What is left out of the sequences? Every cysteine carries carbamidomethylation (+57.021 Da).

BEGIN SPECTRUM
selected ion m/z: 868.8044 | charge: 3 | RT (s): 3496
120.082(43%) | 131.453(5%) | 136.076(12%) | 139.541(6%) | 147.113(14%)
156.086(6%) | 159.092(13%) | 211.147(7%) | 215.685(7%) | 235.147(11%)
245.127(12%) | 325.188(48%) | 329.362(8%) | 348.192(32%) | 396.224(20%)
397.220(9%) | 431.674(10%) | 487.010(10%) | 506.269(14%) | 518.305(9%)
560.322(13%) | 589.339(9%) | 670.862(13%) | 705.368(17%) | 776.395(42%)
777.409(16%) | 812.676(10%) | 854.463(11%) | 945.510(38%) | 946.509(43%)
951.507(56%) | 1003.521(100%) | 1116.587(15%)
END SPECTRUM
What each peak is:
147.11,y1
506.27,y4
705.37,y6
776.40,y7
946.51,y9
1003.52,y10
1116.59,y11
348.19,b3
518.31,b5
589.34,b6
945.51,b10
245.13,y4-17^2
211.15,int(PI)
325.19,int(PIN)
396.22,int(APIN)
120.08,immonium F
136.08,immonium Y
Proposed sequence: LAYVAAGDLAPINAFIGGLAAQEVMK picked at isotope +1 (prob. 90%)
PTMs: none
Monoisotopic mass: 2602.3829 Da
Intensity explained: 70%
Cleavages seen: 11 of 25
Source protein: Ubiquitin-like modifier-activating enzyme 1 (UBA1, P22314)
Taxon: Homo sapiens
Order not shown by the fragments: L1-Y3, V4-A5, G7-A10, P11-F15, G18-L19, A21-Q22, E23-M25

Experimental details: The sample analysed here came from Homo sapiens. Protease for the digest: trypsin. Frag. method: HCD.